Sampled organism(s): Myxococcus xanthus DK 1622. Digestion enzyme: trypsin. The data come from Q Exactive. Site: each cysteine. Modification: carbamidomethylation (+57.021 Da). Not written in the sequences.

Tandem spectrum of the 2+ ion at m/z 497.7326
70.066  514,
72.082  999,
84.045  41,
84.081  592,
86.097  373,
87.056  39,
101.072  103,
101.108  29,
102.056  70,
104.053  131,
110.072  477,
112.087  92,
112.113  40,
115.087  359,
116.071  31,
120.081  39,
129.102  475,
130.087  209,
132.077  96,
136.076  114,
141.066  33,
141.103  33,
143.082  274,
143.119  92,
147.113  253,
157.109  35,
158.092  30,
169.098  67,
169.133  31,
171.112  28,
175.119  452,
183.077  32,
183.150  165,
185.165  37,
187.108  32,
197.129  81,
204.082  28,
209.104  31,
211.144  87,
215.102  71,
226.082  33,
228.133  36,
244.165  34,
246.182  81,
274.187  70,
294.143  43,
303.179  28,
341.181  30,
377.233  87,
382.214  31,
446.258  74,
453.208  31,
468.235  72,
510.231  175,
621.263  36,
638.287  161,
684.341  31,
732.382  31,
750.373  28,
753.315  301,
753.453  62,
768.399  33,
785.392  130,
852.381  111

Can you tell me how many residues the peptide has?
The peptide has 9 residues.

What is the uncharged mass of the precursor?
That works out to 993.451 Da: (m/z − 1.00728) × 2.

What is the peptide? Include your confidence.
AAVDQGYDR, 99%

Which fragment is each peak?
imm. V	72.082
y1	175.119
a2	115.087
y6	753.315
b2	143.082
y4	510.231
y5	638.287
imm. Y	136.076
y7	852.381
imm. Q	101.072
imm. R-NH3	112.087
imm. Q-NH3	84.045
y5-NH3	621.263
y1-H2O	157.109
y3	453.208
y1-NH3	158.092

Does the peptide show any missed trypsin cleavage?
None present.